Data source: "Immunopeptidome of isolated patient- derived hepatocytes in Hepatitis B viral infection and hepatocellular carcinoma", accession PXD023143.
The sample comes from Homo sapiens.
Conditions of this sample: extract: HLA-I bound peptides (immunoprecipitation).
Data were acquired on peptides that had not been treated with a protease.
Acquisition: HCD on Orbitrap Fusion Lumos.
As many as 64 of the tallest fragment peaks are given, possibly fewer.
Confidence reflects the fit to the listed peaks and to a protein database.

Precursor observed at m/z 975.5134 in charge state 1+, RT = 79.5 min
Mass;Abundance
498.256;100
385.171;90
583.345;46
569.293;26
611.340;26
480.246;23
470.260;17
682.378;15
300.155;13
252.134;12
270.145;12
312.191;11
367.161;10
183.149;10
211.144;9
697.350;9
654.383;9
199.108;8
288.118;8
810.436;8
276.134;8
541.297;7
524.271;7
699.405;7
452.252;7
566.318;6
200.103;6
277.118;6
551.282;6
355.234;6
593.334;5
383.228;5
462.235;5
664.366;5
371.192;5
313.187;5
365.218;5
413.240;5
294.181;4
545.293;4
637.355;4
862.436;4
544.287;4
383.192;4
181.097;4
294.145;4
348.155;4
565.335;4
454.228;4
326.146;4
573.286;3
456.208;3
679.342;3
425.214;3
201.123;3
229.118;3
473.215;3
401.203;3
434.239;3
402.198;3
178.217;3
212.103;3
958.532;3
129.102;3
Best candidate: LPTADIAQF
Estimated confidence: 99%
Mods: none; Monoisotopic mass: 974.5073 Da; Intensity explained: 74%; Bond coverage: 8 of 8; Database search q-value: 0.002; Species: Homo sapiens; Observed mass: 974.506 Da
Labelled peaks: {"294.145": "y2", "862.436": "y8", "211.144": "b2", "312.191": "b3", "383.228": "b4", "498.256": "b5", "611.340": "b6", "682.378": "b7", "810.436": "b8", "276.134": "y2-18", "365.218": "b4-18", "480.246": "b5-18", "593.334": "b6-18", "664.366": "b7-18", "183.149": "a2", "355.234": "a4", "470.260": "a5", "583.345": "a6", "654.383": "a7", "252.134": "internal-PTA-18", "270.145": "internal-PTA", "288.118": "internal-TAD", "300.155": "internal-ADI", "313.187": "internal-IAQ", "371.192": "internal-ADIA", "385.171": "internal-PTAD", "401.203": "internal-TADI", "569.293": "internal-PTADIA"}